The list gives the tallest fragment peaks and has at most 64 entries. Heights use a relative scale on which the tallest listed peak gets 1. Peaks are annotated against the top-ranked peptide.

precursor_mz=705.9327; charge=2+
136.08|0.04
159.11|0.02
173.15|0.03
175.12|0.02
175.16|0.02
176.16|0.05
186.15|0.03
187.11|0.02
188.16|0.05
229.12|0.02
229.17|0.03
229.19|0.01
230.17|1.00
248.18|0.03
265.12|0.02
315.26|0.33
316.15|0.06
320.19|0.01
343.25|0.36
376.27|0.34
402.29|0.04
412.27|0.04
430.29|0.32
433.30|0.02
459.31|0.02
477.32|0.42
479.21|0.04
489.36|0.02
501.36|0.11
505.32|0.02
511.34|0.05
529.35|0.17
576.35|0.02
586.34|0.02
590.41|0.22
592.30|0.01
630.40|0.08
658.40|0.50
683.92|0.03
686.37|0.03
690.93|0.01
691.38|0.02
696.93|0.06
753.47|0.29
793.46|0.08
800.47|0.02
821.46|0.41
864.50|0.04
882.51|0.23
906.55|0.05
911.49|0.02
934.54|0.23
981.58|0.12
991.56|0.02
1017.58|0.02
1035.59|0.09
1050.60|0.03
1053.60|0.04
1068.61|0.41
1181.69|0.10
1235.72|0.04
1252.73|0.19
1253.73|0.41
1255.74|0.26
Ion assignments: 376.27 (y1) | 477.32 (y2) | 590.41 (y3) | 753.47 (y4) | 882.51 (y5) | 981.58 (y6) | 1068.61 (y7) | 343.25 (b1) | 430.29 (b2) | 529.35 (b3) | 658.40 (b4) | 821.46 (b5) | 934.54 (b6) | 1035.59 (b7) | 459.31 (y2-H2O) | 864.50 (y5-H2O) | 1050.60 (y7-H2O) | 412.27 (b2-H2O) | 511.34 (b3-H2O) | 1017.58 (b7-H2O) | 315.26 (a1) | 402.29 (a2) | 501.36 (a3) | 630.40 (a4) | 793.46 (a5) | 906.55 (a6) | 696.93 (precursor-H2O++) | 159.11 (int(SV-CO)) | 187.11 (int(SV)) | 229.12 (int(VE)) | 316.15 (int(SVE)) | 479.21 (int(SVEY)) | 136.08 (imm. Y) | 230.17 (intact tag)
Top hit: [TMT6plex]-ISVEYITK[TMT6plex]
Posterior probability: 99%
PTMs: a TMT 6/10/11-plex tag on the N-terminus and a TMT 6/10/11-plex tag on K8
Elemental formula: C60[13C]8H113N11[15N]2O18
Precursor mass error: -1.9 ppm
Explained intensity: 80%
Bonds covered: 7 of 7
Measured neutral mass: 1409.851 Da

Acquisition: The sample was prepared from Drosophila melanogaster. Conditions of this sample: run type: fraction series; strain: w1118; material: thorax (skeletal muscle), male; mixed conditions: age 1 week and 8 weeks; fraction: 2. Digested with trypsin. The peptide ions were fragmented by HCD; the mass spectrometer was Orbitrap Fusion.